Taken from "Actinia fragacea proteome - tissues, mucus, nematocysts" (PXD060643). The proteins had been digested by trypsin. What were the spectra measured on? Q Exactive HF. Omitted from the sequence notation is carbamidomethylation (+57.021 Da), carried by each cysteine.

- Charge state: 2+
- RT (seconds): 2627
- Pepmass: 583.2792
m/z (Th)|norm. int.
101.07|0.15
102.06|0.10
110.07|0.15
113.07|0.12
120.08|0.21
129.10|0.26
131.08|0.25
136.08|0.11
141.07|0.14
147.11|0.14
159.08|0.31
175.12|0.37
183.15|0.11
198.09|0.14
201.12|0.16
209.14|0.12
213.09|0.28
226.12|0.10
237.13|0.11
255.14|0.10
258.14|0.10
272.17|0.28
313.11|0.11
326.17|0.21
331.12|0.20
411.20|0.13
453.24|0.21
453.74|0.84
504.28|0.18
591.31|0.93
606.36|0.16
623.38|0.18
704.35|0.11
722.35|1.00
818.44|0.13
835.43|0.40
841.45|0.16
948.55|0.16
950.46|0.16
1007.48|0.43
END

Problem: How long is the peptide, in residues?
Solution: Number of residues: 11.

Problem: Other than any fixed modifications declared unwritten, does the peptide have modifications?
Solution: Negative.

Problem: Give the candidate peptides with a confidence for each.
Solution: GTGDLMSSLER
Reliability: 99%

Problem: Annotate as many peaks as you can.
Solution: y1 (175.12) | y4 (504.28) | y5 (591.31) | y6 (722.35) | y7 (835.43) | y8 (950.46) | y9 (1007.48) | b2 (159.08) | b4 (331.12) | b2-18 (141.07) | b3-18 (198.09) | b4-18 (313.11) | a2 (131.08) | internal SL (201.12) | immonium E (102.06)

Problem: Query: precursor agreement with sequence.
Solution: The deviation from the calculated m/z of 583.2795 is -0.5 ppm.

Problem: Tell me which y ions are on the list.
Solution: y1, y4, y5, y6, y7, y8 and y9.

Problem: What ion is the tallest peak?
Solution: mz=722.35; ion=y6; description=the last 6 residues (MSSLER), charge 1+

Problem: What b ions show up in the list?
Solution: b2 and b4.